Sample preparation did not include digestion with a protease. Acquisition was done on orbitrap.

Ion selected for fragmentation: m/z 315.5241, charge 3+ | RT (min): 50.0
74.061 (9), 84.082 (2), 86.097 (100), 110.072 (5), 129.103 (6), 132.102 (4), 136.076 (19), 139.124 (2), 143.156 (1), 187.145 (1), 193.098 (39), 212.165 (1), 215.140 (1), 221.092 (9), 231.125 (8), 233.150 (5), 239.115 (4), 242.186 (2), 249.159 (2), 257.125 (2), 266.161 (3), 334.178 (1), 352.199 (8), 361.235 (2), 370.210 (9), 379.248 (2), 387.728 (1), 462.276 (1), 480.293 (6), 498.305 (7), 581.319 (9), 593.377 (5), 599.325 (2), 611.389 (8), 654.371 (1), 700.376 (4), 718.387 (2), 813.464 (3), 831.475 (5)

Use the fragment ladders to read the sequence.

The neutral mass of the precursor (m/z 315.5241, 3+) is 943.550 Da.

Series: y; read from: C-terminus; start: water plus a proton (19.018):
y1 132.102: +113.084 = L/I
y2 233.150: +101.048 = T
y3 370.210: +137.060 = H
y4 498.305: +128.095 = K
y5 611.389: +113.084 = L/I
y7 831.475: +220.086 = possibly G + Y (order not shown)
From the end of the y ladder to the whole peptide (MH+): 113.08 = L/I

b ladder from the N-terminus, baseline proton = 1.007:
b ion 334.178: +333.171 = unidentified residues
b ion 813.464: +479.286 = unidentified residues
From the end of the b ladder to the whole peptide (MH+, less water): 113.08 = L/I

Putting the steps together: L<gap 220.086>LKHTL. This is not a full sequence. Read L as L or I.

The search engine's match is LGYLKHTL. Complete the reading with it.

220.086 = GY (calculated 220.085)
Whole peptide: calculated 943.549 Da, measured 943.550.

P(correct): 99%
Assignments:
74.061 → immonium T
84.082 → immonium K-NH3
86.097 → immonium L/I
110.072 → immonium H
132.102 → y1
136.076 → immonium Y
193.098 → int GY-CO
215.140 → y2-H2O
221.092 → int GY
233.150 → y2
239.115 → int HT
242.186 → int LK
266.161 → int KH
334.178 → b3
352.199 → y3-H2O
370.210 → y3
379.248 → int LKH
387.728 → y6²⁺
462.276 → int GYLK
480.293 → y4-H2O
498.305 → y4
593.377 → y5-H2O
611.389 → y5
813.464 → b7
831.475 → y7